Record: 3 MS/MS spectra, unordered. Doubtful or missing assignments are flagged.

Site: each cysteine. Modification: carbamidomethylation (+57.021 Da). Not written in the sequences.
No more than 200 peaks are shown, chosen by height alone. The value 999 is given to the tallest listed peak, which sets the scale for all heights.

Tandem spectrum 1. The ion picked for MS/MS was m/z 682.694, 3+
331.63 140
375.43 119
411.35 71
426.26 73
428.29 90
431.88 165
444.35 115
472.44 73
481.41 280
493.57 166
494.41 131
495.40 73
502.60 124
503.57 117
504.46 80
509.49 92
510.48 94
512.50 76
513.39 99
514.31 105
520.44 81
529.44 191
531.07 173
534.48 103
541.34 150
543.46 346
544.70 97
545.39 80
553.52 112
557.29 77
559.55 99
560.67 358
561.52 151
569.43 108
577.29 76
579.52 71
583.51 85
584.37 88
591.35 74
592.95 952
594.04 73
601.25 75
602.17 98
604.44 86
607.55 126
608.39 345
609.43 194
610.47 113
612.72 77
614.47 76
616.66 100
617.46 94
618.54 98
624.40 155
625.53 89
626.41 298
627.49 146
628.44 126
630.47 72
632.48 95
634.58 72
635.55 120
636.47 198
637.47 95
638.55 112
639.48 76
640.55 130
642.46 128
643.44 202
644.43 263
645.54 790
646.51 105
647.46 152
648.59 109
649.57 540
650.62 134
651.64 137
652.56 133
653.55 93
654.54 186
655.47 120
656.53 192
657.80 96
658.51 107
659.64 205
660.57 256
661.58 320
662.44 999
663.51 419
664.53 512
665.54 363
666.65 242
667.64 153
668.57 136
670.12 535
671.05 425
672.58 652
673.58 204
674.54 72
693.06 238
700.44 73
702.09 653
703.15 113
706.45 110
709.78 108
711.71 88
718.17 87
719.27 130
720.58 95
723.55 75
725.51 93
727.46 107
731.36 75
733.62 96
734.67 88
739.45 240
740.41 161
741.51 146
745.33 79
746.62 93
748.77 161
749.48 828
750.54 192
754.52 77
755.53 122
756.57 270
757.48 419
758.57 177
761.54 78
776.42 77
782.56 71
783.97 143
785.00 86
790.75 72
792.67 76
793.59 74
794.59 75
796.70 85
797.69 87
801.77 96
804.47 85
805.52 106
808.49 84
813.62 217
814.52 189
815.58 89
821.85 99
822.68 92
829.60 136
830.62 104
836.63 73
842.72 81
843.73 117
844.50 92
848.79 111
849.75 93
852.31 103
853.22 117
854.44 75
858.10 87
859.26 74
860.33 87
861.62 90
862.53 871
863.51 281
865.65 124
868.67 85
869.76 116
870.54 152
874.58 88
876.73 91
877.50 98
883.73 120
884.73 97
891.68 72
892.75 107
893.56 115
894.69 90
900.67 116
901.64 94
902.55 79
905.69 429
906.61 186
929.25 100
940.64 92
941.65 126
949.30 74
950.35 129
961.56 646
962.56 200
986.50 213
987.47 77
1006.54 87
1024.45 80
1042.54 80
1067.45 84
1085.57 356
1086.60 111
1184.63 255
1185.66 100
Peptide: ENVTSIIGN(deam)GVVLSPSALM(ox)K
P(correct): 80%
Competing matches: ENVTSIIGN(deam)GVVLSP(ox)SALMK, 15%
These differ only in where the modification sits.
Peaks accounted for for the first candidate: 662.44: y6+ | 592.95: b12++ | 862.53: y8+ | 749.48: y7+ | 645.54: y13++ | 702.09: y14++ | 961.56: y9+ | 649.57: b13++ | 663.51: y6+ isotope | 757.48: b7+ | 1085.57: b11+ | 543.46: b11++ | 626.41: b6-H2O+ | 863.51: y8+ isotope | 644.43: b6+ or y6-H2O+ | 1184.63: b12+ | 739.45: b7-H2O+ | 693.06: b14++ or y14-H2O++ | 986.50: b10+ | 962.56: y9+ isotope | 750.54: y7+ isotope | 531.07: y10++ | 627.49: b6-H2O+ isotope | 444.35: b4+ | 1086.60: b11+ isotope | 1185.66: b12+ isotope | 559.55: y11++ | 987.47: b10+ isotope | 426.26: b4-H2O+

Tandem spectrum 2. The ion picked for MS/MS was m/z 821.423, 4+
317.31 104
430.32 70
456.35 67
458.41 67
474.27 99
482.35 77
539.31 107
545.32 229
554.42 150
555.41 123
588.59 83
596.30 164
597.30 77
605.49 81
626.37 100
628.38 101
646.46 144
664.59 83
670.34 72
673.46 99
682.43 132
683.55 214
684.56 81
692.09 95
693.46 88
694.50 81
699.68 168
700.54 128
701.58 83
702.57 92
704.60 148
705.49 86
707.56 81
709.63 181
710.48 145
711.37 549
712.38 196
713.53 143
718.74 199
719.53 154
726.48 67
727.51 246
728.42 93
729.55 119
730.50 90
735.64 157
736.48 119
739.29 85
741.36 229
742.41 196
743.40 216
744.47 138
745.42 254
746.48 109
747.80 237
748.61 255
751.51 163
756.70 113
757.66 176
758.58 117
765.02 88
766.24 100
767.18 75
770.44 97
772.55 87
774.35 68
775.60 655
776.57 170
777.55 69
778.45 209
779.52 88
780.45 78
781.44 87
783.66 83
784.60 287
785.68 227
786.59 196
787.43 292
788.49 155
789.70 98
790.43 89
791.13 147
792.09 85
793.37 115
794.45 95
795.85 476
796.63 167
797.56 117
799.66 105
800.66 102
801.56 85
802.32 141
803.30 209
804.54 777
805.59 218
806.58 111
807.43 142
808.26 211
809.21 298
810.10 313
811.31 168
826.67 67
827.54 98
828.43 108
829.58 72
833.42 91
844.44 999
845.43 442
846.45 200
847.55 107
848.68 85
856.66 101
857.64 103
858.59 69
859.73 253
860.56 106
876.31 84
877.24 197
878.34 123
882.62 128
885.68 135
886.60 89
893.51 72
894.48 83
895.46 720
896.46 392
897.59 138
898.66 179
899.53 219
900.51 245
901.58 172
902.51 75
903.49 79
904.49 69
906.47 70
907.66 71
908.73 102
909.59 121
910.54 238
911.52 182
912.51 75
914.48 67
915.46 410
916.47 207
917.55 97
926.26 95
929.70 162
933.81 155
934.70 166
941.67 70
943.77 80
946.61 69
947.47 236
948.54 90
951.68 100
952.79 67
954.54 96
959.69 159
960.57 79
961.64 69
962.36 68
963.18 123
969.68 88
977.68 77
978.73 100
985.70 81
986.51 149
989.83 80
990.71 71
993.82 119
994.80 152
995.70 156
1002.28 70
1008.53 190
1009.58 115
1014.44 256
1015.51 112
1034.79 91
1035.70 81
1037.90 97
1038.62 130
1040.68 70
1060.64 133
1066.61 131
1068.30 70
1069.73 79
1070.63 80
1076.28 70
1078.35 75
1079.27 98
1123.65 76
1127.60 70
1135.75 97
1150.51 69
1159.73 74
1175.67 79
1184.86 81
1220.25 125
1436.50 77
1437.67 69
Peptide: LLDIVQEVQNGSESISTAAAQ(deam)IVAGNQDLAAR
P(correct): 40%
Competing matches: LLDIVQEVQNGSESISTAAAQIVAGN(deam)QDLAAR, 20%; LLDIVQEVQNGSESISTAAAQIVAGNQ(deam)DLAAR, 15%; LLDIVQEVQN(deam)GSESISTAAAQIVAGNQDLAAR, 10%
These differ only in where the modification sits.
Peaks accounted for for the first candidate: 844.44: y8+ | 845.43: y8+ isotope | 915.46: y9+ | 787.43: y7+ | 910.54: b8+ | 545.32: y5+ | 916.47: y9+ isotope | 929.70: y19++ | 788.49: y7+ isotope | 554.42: b5+ | 682.43: b6+ | 1038.62: b9+ | 1220.25: b24++ | 978.73: b19++ | 673.46: y6+ | 1184.86: b23++ | 1175.67: b23-H2O++ | 893.51: b8-NH3+ | 907.66: b17++ | 1127.60: y11+ | 430.32: y4+ | 458.41: y9++

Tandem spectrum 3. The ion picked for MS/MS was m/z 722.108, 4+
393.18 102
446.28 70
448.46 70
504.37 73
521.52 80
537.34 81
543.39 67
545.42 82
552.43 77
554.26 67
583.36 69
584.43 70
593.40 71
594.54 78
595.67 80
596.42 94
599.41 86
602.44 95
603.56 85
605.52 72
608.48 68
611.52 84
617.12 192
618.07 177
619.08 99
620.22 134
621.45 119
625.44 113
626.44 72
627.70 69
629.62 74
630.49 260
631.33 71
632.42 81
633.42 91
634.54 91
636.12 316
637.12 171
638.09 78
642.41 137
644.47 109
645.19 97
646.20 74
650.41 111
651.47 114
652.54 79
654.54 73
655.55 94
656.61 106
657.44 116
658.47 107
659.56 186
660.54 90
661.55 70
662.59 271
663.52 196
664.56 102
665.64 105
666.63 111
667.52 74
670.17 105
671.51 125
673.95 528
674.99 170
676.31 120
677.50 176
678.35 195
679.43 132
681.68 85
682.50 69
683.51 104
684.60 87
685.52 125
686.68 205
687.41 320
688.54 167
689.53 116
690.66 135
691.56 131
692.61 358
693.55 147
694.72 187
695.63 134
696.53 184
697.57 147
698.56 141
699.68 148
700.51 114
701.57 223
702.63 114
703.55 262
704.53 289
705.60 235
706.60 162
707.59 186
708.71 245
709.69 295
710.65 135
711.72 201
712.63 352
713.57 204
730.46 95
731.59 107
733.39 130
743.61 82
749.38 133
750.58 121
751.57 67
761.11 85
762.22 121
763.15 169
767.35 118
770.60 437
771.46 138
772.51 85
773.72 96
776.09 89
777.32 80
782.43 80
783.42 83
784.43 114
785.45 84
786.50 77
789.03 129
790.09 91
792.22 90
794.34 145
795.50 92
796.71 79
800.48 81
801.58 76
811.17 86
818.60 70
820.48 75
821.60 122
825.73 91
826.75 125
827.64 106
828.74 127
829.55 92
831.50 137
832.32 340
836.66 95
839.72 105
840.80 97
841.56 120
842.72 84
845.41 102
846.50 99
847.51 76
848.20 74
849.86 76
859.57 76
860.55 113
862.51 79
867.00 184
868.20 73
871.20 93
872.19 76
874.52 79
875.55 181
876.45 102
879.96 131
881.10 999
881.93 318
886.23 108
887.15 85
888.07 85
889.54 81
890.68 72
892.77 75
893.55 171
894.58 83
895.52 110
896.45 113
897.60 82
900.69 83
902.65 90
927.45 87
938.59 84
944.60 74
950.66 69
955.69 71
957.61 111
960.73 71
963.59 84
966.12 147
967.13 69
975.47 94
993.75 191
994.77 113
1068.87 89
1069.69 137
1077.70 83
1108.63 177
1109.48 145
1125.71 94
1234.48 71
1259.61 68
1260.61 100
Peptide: NMFIRPTDEELVGFKPDFIVM(ox)N(deam)GAK
P(correct): 85%
Competing matches: another sequence or form, 15%
PTMs: oxidation on M21 and deamidation on N22
Chemical formula: C130H201N31O39S2
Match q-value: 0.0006
Peaks accounted for: 673.95: b11++ | 770.60: y14++ | 692.61: y12++ | 636.12: y6+ | 1108.63: y10+ | 637.12: y6+ isotope | 1109.48: y10+ isotope | 749.38: y7+ | 896.45: y8+ | 393.18: b3+ | 975.47: b8+ | 1125.71: b19++ | 897.60: y8+ isotope | 537.34: y5+

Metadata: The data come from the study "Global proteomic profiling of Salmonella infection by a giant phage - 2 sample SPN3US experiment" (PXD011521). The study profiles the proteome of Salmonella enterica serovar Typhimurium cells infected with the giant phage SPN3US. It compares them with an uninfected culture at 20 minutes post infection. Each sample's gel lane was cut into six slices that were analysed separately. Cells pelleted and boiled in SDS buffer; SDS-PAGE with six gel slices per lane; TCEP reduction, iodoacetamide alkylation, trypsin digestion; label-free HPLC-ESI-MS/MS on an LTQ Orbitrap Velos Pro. Enzyme used for proteolysis: trypsin. Instrument: LTQ Orbitrap Velos. MS2 resolution: low (0.5 m/z tolerance).